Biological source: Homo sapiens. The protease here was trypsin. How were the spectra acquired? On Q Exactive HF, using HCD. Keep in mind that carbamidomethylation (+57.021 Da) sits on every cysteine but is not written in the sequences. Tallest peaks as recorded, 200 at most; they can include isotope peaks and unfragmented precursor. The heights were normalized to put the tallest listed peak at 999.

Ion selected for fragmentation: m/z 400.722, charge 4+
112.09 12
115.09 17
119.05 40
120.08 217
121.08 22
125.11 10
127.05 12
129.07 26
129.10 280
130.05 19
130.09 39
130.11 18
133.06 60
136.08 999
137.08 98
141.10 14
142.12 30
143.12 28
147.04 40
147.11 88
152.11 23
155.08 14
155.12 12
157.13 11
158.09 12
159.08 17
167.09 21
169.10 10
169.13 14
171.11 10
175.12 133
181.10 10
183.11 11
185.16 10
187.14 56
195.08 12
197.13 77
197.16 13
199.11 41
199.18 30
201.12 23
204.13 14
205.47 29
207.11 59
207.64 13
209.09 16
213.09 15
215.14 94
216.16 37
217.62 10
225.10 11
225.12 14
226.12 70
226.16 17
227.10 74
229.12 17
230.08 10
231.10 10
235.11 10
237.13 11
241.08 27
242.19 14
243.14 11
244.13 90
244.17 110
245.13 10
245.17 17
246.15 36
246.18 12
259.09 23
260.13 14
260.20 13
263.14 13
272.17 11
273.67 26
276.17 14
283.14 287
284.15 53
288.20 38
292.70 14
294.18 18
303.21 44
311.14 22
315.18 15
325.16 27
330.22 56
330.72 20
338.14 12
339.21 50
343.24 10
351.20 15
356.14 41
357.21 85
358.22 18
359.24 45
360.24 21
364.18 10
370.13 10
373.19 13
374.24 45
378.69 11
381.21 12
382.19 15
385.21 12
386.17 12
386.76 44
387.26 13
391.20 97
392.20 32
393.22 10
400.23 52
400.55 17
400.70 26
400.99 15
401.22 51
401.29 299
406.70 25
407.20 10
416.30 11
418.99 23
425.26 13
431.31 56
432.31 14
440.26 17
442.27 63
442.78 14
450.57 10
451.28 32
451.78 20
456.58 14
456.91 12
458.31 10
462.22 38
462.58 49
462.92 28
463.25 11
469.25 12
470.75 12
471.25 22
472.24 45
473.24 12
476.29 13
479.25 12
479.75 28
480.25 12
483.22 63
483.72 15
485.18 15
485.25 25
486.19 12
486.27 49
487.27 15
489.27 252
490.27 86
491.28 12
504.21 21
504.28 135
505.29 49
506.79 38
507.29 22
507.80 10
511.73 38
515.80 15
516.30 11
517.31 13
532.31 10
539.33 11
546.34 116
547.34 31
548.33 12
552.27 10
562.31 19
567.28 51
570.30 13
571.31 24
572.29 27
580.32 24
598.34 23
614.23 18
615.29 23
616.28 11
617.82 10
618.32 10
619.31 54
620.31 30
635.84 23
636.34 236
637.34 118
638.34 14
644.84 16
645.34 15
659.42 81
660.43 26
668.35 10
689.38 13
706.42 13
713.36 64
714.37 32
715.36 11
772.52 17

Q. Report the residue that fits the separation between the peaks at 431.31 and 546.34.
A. The spacing of 115.03 matches asparagine (N) with deamidation, whose residue mass is 115.03.

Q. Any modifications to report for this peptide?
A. Yep: deamidation on N10.

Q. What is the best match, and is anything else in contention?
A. LTPEEEEILN(deam)KKR - 99%

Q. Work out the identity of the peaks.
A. 112.09 (imm(R-17)), 158.09 (y1-17), 175.12 (y1), 187.14 (a2), 197.13 (b2-18), 207.64 (y3-17^2), 215.14 (b2), 216.16 (y3^2), 273.67 (y4^2), 294.18 (b3-18), 303.21 (y2), 330.22 (y5^2), 330.72 (y5^2 13C), 338.14 (int(PEE-18)), 356.14 (int(PEE)), 357.21 (int(LN(deam)K)), 358.22 (int(LN(deam)K) 13C), 386.76 (y6^2), 387.26 (y6^2 13C), 431.31 (y3), 432.31 (y3 13C), 442.27 (y7-18^2), 442.78 (y7-18^2 13C), 462.58 (y11^3), 462.92 (y11^3 13C), 506.79 (y8-18^2), 507.29 (y8-18^2 13C), 507.80 (y8-18^2 13C2), 515.80 (y8^2), 516.30 (y8^2 13C), 546.34 (y4), 547.34 (y4 13C), 552.27 (b5-18), 571.31 (y9-18^2), 580.32 (y9^2), 614.23 (int(PEEEE)), 635.84 (y10-18^2), 636.34 (y10-17^2), 644.84 (y10^2), 645.34 (y10^2 13C), 659.42 (y5), 660.43 (y5 13C)

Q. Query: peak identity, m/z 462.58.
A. The signal at m/z 462.58 is annotated y11^3: the last 11 residues (PEEEEILNKKR), charge 3+.

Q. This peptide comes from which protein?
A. Small ribosomal subunit protein eS8 (RPS8, P62241), residues 129 to 141.

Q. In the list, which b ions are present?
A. b2.

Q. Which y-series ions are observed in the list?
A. y1, y2, y3, y4, y5, y6, y8, y9, y10 and y11.